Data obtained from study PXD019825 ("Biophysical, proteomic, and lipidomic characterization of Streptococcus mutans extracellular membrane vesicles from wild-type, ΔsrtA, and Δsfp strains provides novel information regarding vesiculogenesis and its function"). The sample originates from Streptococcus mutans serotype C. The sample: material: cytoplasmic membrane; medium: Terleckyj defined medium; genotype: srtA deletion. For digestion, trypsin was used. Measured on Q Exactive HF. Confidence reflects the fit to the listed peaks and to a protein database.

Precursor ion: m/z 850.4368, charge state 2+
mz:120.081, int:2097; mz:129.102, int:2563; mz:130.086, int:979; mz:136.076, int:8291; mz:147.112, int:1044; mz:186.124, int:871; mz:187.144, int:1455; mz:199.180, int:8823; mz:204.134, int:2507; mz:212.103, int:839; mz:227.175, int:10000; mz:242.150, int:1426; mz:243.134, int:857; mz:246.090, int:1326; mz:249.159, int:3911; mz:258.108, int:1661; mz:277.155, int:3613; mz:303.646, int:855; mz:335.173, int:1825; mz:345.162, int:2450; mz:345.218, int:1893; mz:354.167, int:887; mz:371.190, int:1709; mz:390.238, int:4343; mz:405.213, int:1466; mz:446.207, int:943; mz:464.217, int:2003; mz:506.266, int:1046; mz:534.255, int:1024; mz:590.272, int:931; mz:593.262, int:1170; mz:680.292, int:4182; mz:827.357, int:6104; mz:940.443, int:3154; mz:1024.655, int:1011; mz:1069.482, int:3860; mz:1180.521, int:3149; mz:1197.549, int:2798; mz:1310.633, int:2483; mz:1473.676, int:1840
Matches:
1. ILYLQEIFSEEMGK (confidence 99%)
Chemical formula: C78H122N16O24S; Bond coverage: 12 of 13; Source protein: CRISPR-associated endonuclease Cas9 (cas9, Q8DTE3); Location: 79-92; Protein's organism: Streptococcus mutans; Observed mass: 1698.859 Da; Order taken from the database: none
Identified fragments: 120.08 is immonium F | 129.10 is y(1)-H2O | 130.09 is y(1)-NH3 | 136.08 is immonium Y | 147.11 is y(1) | 186.12 is y(2)-H2O | 199.18 is a(2) | 204.13 is y(2) | 227.18 is b(2) | 242.15 is LQ internal | 243.13 is EI internal | 249.16 is LY-CO internal | 258.11 is QE internal | 277.16 is LY internal | 335.17 is y(3) | 371.19 is LQE internal | 390.24 is b(3) | 405.21 is YLQ internal | 446.21 is y(4)-H2O | 464.22 is y(4) | 534.26 is YLQE internal | 590.27 is y(10)-H2O++ | 593.26 is y(5) | 680.29 is y(6) | 827.36 is y(7) | 940.44 is y(8) | 1069.48 is y(9) | 1180.52 is y(10)-NH3 | 1197.55 is y(10) | 1310.63 is y(11) | 1473.68 is y(12)